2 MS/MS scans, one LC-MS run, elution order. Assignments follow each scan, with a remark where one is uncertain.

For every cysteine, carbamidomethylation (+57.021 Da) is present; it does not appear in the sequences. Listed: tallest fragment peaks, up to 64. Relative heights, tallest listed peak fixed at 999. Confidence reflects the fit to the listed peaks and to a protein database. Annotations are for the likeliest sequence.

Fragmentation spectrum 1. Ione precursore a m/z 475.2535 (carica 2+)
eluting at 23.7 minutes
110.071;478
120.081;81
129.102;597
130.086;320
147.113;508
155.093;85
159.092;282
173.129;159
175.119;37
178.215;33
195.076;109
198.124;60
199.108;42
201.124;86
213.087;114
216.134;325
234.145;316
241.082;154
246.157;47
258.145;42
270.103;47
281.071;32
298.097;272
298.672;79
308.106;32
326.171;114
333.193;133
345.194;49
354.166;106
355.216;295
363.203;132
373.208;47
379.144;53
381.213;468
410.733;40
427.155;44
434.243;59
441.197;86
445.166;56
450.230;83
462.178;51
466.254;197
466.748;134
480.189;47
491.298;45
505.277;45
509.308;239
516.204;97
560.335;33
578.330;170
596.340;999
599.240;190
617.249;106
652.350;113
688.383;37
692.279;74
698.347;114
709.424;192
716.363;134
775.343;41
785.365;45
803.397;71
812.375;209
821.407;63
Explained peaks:
147.11 y1
234.15 y2
381.21 y3
509.31 y4
596.34 y5
298.67 y5 2+
709.42 y6
355.22 y6 2+
410.73 y7 2+
241.08 b2
354.17 b3
441.20 b4
716.36 b6
803.40 b7
129.10 y1-H2O
130.09 y1-NH3
216.13 y2-H2O
363.20 y3-H2O
491.30 y4-H2O
578.33 y5-H2O
698.35 b6-H2O
213.09 a2
326.17 a3
173.13 internal-IS-CO
201.12 internal-IS
120.08 immonium F
Rank 1: EE(-h2o)ISKFSK (favoured); else E(-h2o)EISKFSK (outside chance)
Positional isomers that this scan does not fully resolve.

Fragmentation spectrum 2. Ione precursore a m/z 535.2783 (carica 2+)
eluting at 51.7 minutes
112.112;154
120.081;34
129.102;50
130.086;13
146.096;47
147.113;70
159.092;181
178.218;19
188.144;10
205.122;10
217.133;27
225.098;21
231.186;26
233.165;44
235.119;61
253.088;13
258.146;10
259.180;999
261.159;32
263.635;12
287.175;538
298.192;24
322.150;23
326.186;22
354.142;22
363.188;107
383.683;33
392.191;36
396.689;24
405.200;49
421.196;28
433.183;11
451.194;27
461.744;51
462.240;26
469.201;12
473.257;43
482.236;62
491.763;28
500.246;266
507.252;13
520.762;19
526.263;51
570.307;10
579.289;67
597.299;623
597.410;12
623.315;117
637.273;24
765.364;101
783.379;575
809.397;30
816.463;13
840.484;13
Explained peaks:
147.11 y1
363.19 y3
500.25 y4
597.30 y5
783.38 y6
392.19 y6 2+
287.18 b2
473.26 b3
570.31 b4
129.10 y1-H2O
130.09 y1-NH3
258.15 y2-H2O
482.24 y4-H2O
579.29 y5-H2O
765.36 y6-H2O
383.68 y6-NH3 2+
146.10 a1
259.18 a2
225.10 internal-HS
235.12 internal-PH
322.15 internal-PHS
354.14 internal-HSE
421.20 internal-WPH
451.19 internal-PHSE
120.08 immonium F
159.09 immonium W
Rank 1: (+26)-FLWPHSEK (uncertain)

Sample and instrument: Sample conditions: run type: standard; material: synthetic tryptic peptide pool. The fragmentation method was HCD, and the measurements were made on Orbitrap Fusion ETD. The peptides are synthetic standards.